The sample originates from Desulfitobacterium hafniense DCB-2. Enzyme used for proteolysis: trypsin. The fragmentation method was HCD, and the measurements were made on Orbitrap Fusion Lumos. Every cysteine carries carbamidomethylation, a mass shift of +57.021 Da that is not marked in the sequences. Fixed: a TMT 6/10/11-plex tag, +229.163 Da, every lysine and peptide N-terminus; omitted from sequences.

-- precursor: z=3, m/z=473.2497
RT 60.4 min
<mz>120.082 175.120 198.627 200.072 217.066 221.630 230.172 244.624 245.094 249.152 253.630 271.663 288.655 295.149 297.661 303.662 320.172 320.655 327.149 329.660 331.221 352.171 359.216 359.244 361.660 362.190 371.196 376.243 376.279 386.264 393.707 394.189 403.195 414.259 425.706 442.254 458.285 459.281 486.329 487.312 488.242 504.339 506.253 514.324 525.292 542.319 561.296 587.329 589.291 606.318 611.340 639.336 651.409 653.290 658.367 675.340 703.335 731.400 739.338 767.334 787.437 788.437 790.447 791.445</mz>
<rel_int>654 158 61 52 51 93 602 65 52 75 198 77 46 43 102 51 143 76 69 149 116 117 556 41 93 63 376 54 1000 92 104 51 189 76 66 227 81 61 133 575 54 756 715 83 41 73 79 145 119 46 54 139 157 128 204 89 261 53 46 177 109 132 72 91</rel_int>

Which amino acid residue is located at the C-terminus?
Lysine, written K.

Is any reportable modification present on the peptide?
Yes. Modification list: oxidation on M2 and oxidation on M3.

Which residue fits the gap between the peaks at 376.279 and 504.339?
Delta = 128.060; match: glutamine (Q) (residue mass 128.059).

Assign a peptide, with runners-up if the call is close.
EM(ox)M(ox)NFQK
Chance of being right: 99%

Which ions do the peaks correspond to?
y1 at 376.279 | y2 at 504.339 | y3 at 651.409 | b1 at 359.216 | b2 at 506.253 | b3 at 653.290 | b4 at 767.334 | y2-H2O at 486.329 | y2-NH3 at 487.312 | b2-CH4SO at 442.254 | b2-H2O at 488.242 | b3-CH4SO at 589.291 | b4-CH4SO at 703.335 | a1 at 331.221 | a4 at 739.338 | imm(F) at 120.082 | whole tag at 230.172